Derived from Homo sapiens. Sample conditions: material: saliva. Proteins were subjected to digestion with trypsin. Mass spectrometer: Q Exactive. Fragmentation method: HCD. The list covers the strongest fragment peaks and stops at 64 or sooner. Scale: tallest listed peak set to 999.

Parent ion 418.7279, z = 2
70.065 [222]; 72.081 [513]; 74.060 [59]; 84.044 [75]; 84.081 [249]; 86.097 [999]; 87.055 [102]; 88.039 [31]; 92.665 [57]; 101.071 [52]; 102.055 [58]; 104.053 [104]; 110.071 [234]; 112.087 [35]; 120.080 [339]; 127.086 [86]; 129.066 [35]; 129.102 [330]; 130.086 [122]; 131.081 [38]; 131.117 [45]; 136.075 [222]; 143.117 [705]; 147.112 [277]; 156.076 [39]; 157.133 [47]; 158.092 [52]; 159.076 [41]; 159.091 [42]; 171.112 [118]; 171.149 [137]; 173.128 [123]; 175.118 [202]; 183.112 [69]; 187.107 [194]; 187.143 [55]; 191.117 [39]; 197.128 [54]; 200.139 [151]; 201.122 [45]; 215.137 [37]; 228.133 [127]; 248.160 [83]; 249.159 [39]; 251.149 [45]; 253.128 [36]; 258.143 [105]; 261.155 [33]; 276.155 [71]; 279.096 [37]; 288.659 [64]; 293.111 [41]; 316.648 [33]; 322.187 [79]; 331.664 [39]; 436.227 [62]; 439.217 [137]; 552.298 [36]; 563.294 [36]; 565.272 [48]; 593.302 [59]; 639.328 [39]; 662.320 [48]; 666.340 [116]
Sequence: GLNIYEK (prob. 99%)
Calculated mass: 835.4440 Da | Mass error: -3.2 ppm | Protein: Ezrin (EZR, P15311) | Position in protein: 224-230
Interpreted peaks:
70.065 [222] ?; 72.081 [513] ?; 74.060 [59] ?; 84.044 [75] Imm-E-H2O; 84.081 [249] Imm-K-NH3; 86.097 [999] Imm-L/I; 87.055 [102] Imm-N; 88.039 [31] ?; 92.665 [57] ?; 101.071 [52] ?; 102.055 [58] Imm-E; 104.053 [104] ?; 110.071 [234] ?; 112.087 [35] ?; 120.080 [339] ?; 127.086 [86] ?; 129.066 [35] ?; 129.102 [330] y1-H2O; 130.086 [122] y1-NH3; 131.081 [38] ?; 131.117 [45] ?; 136.075 [222] Imm-Y; 143.117 [705] a2; 147.112 [277] y1; 156.076 [39] ?; 157.133 [47] ?; 158.092 [52] ?; 159.076 [41] ?; 159.091 [42] ?; 171.112 [118] b2; 171.149 [137] ?; 173.128 [123] ?; 175.118 [202] ?; 183.112 [69] ?; 187.107 [194] ?; 187.143 [55] ?; 191.117 [39] ?; 197.128 [54] ?; 200.139 [151] ?; 201.122 [45] ?; 215.137 [37] ?; 228.133 [127] ?; 248.160 [83] ?; 249.159 [39] ?; 251.149 [45] ?; 253.128 [36] ?; 258.143 [105] y2-H2O; 261.155 [33] ?; 276.155 [71] y2; 279.096 [37] ?; 288.659 [64] ?; 293.111 [41] ?; 316.648 [33] ?; 322.187 [79] ?; 331.664 [39] ?; 436.227 [62] ?; 439.217 [137] y3; 552.298 [36] y4; 563.294 [36] ?; 565.272 [48] ?; 593.302 [59] ?; 639.328 [39] ?; 662.320 [48] ?; 666.340 [116] y5